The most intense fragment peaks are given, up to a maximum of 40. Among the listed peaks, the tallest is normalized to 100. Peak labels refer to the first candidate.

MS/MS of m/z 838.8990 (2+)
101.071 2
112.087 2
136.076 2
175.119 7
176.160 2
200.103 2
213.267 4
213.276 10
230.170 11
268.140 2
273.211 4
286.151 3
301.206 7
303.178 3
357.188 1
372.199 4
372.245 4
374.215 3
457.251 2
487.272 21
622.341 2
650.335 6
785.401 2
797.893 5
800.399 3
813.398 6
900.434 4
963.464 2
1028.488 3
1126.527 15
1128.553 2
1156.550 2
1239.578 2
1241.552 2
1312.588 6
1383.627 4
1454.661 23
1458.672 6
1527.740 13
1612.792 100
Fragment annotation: 175.119 y1, 303.178 y2, 374.215 y3, 301.206 b1, 372.245 b2, 487.272 b3, 650.335 b4, 813.398 b5, 900.434 b6, 1028.488 b7, 1156.550 b8, 286.151 y2-NH3, 357.188 y3-NH3, 457.251 y4-CH4SO, 800.399 y7-CH4SO, 963.464 y8-CH4SO, 1126.527 y9-CH4SO, 1241.552 y10-CH4SO, 1312.588 y11-CH4SO, 1239.578 b9-CH4SO, 273.211 a1, 622.341 a4, 785.401 a5, 1128.553 a8, 101.071 imm Q, 112.087 imm R-NH3, 136.076 imm Y, 230.170 tag ion
Best match: [TMT6plex]-AADYYSQQM[Oxidation]AQR, probability 99%
Mods: a TMT 6/10/11-plex tag on the N-terminus and oxidation on M9
Monoisotopic mass: 1675.7827 Da
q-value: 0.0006
Protein: Guanylate-binding protein 6 (GBP6, Q6ZN66)
Protein positions: 330-341
Observed mass: 1675.783 Da
Residues the ladder does not order: none

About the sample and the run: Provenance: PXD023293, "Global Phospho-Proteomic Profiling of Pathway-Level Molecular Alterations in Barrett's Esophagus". The sample derives from Homo sapiens. Sample details: material: esophageal biopsy; multiplexed: Barrett's esophagus, paired adjacent normal and non-Barrett's control biopsies. The proteins underwent trypsin digestion. Recorded on Q Exactive HF-X. The software merged each recognised isotope cluster into one peak at charge 1.